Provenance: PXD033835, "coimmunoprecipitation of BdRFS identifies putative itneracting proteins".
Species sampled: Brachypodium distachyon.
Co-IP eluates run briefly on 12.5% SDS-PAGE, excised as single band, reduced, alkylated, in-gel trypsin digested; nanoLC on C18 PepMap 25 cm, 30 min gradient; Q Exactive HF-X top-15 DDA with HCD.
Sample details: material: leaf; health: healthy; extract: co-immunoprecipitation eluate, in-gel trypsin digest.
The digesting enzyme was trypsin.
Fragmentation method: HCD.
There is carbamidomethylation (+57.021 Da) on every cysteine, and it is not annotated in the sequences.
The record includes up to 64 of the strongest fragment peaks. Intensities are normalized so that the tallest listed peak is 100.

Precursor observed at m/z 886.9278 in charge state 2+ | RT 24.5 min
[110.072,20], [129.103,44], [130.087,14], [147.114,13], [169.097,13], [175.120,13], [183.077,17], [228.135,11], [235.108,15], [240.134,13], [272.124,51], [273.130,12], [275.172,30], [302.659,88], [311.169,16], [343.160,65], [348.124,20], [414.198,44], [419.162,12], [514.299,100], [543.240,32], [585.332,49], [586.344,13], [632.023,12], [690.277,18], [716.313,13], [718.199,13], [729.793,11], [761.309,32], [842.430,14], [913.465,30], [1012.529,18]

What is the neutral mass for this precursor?
The calculation (m/z − 1.00728) × 2 returns 1771.841 Da.

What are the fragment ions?
y1 (147.114); y3 (275.172); y6 (514.299); y7 (585.332); y10 (842.430); y11 (913.465); y12 (1012.529); b3 (272.124); b4 (343.160); b5 (414.198); b6 (543.240); b7 (690.277); b8 (761.309); y1-H2O (129.103); y1-NH3 (130.087); b2-H2O (183.077); int(AP) (169.097); int(AAP) (240.134); int(AAAP) (311.169); int(AEM[+15.9949]) (348.124)

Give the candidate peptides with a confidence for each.
[+42.0106]-SAAAAEM[+15.9949]AVADAAAPAAAGK
Probability: 99%